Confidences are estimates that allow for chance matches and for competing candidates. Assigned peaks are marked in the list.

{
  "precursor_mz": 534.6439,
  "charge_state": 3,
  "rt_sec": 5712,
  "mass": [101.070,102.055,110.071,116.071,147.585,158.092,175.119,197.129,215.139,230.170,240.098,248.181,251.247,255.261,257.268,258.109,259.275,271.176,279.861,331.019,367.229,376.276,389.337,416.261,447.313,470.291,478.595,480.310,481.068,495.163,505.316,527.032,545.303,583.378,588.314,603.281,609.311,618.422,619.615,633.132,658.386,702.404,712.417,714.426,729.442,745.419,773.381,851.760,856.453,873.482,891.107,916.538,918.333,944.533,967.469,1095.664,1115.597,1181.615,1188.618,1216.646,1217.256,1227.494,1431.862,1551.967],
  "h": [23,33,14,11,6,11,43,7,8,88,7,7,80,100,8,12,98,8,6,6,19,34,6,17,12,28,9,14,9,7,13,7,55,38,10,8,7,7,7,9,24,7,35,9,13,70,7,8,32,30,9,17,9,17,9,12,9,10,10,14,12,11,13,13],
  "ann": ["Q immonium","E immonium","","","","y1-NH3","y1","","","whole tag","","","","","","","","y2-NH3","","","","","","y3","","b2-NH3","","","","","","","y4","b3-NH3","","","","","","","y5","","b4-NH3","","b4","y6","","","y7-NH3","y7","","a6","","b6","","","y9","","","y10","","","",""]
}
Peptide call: [TMT6plex]-RTLEQSIEQIR, 99%
Chemical formula: C65[13C]4H121N20[15N]O22 | Calculated mass: 1600.9100 Da | Matched intensity: 47% | Source protein: Tektin (MGAL_10B025588, A0A8B6GPN2) | Location: 152-162 | Taxon: Mytilus galloprovincialis | Precursor neutral mass: 1600.910 Da | Stretches of unproven order: L3-E4, Q9-I10

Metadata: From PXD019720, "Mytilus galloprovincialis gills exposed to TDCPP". The sample was prepared from Mytilus galloprovincialis. Conditions of this sample: run type: fraction series; material: gills; mixed conditions: control, solvent control (acetone) and TDCPP 10 µg/L at 7 and 28 days; extract: high pH reversed-phase peptide fraction; fraction: fraction 4. Protease for the digest: trypsin. Acquisition was done on LTQ Orbitrap Elite.